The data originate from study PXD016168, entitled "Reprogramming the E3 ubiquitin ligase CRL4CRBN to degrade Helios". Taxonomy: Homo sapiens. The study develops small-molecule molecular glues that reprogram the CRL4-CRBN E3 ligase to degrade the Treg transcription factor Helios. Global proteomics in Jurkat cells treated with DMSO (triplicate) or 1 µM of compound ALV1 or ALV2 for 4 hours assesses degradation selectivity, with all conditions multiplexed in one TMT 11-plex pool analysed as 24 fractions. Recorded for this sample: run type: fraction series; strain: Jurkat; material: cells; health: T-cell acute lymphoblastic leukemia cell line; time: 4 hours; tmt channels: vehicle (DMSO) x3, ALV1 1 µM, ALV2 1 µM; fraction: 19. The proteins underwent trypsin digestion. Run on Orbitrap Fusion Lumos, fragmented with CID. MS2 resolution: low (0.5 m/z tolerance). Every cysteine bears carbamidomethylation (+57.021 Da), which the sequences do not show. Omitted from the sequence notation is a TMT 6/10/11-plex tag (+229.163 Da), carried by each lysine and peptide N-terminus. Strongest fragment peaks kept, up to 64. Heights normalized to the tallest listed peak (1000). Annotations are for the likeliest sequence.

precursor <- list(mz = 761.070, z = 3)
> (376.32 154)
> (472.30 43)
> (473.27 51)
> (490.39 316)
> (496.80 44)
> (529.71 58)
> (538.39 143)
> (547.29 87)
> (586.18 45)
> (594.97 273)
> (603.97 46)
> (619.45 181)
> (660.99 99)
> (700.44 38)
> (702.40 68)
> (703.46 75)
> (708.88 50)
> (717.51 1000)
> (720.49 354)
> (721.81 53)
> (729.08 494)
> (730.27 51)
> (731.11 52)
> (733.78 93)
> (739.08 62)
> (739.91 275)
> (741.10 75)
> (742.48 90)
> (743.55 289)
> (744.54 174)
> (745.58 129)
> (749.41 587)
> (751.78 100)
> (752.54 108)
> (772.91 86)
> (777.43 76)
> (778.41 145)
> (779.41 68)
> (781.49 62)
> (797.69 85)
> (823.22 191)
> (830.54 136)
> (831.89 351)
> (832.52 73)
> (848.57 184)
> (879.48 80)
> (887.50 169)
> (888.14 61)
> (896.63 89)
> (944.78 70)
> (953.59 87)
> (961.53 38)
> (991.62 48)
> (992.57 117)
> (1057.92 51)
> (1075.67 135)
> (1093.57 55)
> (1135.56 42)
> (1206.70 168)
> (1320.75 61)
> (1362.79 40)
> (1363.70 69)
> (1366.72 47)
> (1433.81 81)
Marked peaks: y1 +K (376.32) | y2 +N (490.39) | y3 +E (619.45) | y4 +T (720.49) | y5 +Q (848.57) | y7 +NL (1075.67) | b5 (879.48) | b6 +L (992.57) | b7 +T (1093.57) | b7²⁺ (547.29) | b8 +L (1206.70) | b8²⁺ (603.97) | b9 +N (1320.75) | b9²⁺ (660.99) | b10 +L (1433.81) | b10²⁺ (717.51) | b11²⁺ +Q (781.49) | b12²⁺ +T (831.89) | b14²⁺ +EN (953.59) | y4-NH3 (703.46) | b12-H2O²⁺ (823.22) | y7²⁺ or b7-H2O²⁺ (538.39) | y8²⁺ or b8-H2O²⁺ (594.97) | y5-H2O or y12-H2O²⁺ (830.54) | b13-H2O²⁺ or y13-H2O²⁺ (887.50) | b13²⁺ or y13²⁺ (896.63)
Peptide call: MENM[+15.9949]QLTLNLQTENK
ID confidence: likely
Runners-up: M[+15.9949]ENMQLTLNLQTENK (long shot)
From protein: NEDD4-like E3 ubiquitin-protein ligase WWP2 (WWP2, O00308)
Species: Homo sapiens